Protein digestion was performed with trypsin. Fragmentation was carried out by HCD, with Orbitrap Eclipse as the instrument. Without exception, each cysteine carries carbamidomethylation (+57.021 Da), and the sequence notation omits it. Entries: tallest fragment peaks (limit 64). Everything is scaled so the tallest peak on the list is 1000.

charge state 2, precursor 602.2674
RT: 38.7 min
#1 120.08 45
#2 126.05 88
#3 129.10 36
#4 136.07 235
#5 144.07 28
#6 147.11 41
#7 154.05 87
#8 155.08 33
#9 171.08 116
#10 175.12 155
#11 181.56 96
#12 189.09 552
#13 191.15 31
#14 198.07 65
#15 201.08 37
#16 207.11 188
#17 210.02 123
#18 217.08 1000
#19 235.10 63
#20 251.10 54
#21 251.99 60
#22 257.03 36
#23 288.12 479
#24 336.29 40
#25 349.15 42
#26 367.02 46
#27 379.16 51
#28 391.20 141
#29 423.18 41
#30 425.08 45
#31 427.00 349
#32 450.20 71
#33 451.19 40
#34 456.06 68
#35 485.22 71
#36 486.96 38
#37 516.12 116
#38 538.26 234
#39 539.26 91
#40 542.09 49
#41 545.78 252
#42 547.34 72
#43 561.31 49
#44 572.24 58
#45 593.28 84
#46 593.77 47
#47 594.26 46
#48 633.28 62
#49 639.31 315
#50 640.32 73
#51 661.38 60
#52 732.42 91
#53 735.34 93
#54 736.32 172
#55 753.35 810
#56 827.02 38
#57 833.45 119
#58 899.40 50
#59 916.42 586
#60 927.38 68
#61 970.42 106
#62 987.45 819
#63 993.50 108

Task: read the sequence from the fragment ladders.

The uncharged mass of the precursor at m/z 602.2674 (2+) is 1202.520 Da.

y ions in order from the C-terminus, measured from water plus a proton (19.018):
y1 175.12: +156.10 = R
y3 391.20: +216.08 = possibly D + T, or E + S (order not shown)
y4 538.26: +147.06 = F
y5 639.31: +101.05 = T
y6 753.35: +114.04 = N
y7 916.42: +163.07 = Y
y8 987.45: +71.03 = A
Difference between MH+ and the last y ion: 216.08 = possibly D + T, or E + S (order not shown)

b series, N-terminal residue first, counted from a proton (1.007):
b2 217.08: +216.07 = possibly D + T, or E + S (order not shown)
b3 288.12: +71.04 = A
b4 451.19: +163.07 = Y

What the steps support is [gap 216.07]AYNTF[gap 216.08]R; they leave the rest open.

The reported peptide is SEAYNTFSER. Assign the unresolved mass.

SE accounts for the 216.07 gap (calc. 216.075).
SE accounts for the 216.08 gap (calc. 216.075).
Calculated mass 1202.520 Da; observed 1202.520 Da.

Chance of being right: 99%
Assignments: 217.08 [b2], 987.45 [y8], 753.35 [y6], 916.42 [y7], 189.09 [a2], 288.12 [b3], 639.31 [y5], 136.07 [immonium Y], 538.26 [y4], 736.32 [y6-NH3], 175.12 [y1], 391.20 [y3], 970.42 [y8-NH3], 735.34 [y6-H2O], 485.22 [y8-H2O^2], 450.20 [y7-NH3^2], 379.16 [internal YNT], 899.40 [y7-NH3], 120.08 [immonium F], 451.19 [b4]